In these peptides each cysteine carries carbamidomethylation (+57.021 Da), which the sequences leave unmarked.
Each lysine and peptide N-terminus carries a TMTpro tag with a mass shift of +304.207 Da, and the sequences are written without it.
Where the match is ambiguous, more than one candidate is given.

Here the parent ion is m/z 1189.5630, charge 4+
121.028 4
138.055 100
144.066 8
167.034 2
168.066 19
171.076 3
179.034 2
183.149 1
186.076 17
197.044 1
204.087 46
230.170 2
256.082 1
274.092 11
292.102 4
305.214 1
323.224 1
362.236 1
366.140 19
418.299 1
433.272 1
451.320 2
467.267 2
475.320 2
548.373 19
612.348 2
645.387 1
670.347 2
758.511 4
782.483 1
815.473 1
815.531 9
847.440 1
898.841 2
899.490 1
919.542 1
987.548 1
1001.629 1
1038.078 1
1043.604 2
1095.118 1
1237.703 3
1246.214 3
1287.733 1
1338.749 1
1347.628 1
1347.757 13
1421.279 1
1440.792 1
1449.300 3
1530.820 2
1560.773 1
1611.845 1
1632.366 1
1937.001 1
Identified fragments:
y1: 451.320
y2: 548.373
y4: 758.511
y5: 815.531
y7: 1001.629
b1: 418.299
b4: 782.483
b5: 919.542
oxonium HexNAc fragment: 138.055
oxonium HexNAc fragment: 144.066
oxonium HexNAc-2H2O: 168.066
oxonium HexNAc-H2O: 186.076
oxonium HexNAc: 204.087
oxonium HexHexNAc: 366.140
Y1+++: 898.841
Y0++: 1246.214
Y1++: 1347.757
Y2++: 1449.300
intact tag: 305.214
Peptide: LHINHNNLTESVGPLPK, glycosylated (about 2264 Da of glycan, composition uncertain)
Probability correct: 0.90
Precursor neutral mass: 4754.223 Da

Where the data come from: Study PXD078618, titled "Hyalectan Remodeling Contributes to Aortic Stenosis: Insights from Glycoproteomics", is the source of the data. Origin (species): Homo sapiens. Glycoproteomic profiling of human aortic valve leaflets to study extracellular matrix and proteoglycan (hyalectan) remodeling in calcific aortic valve disease. Control valves from transplant donors were compared with noncalcified and calcified regions of diseased valves, multiplexed by TMTpro labelling with a pooled reference channel. Experimental condition: material: aortic valve leaflet; extract: guanidine HCl extract, glycopeptide enriched (HILIC-Z); multiplexed groups: control valve, noncalcified and calcified regions of diseased valve, pooled reference. Digestion was done with trypsin. Spectra were recorded on Orbitrap Ascend using HCD fragmentation.